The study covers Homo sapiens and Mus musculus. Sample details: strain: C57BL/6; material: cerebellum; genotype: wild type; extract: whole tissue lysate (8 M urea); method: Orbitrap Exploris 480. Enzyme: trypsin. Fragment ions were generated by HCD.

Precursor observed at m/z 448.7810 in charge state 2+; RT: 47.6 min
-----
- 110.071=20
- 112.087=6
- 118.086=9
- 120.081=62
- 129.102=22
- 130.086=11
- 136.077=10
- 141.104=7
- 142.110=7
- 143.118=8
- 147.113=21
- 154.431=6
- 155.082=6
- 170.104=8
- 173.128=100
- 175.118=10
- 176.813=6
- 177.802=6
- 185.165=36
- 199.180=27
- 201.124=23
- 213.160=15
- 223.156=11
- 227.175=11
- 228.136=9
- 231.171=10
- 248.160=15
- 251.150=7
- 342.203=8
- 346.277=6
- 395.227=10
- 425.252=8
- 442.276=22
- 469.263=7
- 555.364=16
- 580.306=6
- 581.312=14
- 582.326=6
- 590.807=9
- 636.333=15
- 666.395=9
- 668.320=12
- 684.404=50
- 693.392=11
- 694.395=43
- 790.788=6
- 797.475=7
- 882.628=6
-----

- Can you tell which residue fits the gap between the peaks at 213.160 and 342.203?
  The two peaks differ by 129.043; this matches glutamate (E), residue mass 129.043.

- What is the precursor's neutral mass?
  895.547 Da, where the mass equals 2 times (m/z − 1.00728).

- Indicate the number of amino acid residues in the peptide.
  Residues: 8.

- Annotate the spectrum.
  175.118 → y1 +R
442.276 → y4 +PGI
555.364 → y5 +L
684.404 → y6 +E
797.475 → y7 +I
213.160 → b2 +VI
342.203 → b3 +E
425.252 → y4-NH3
666.395 → y6-H2O
185.165 → a2
112.087 → R-NH3 immonium

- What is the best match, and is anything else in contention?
  1. VIELPGIR, 99%

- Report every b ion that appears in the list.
  b2 and b3.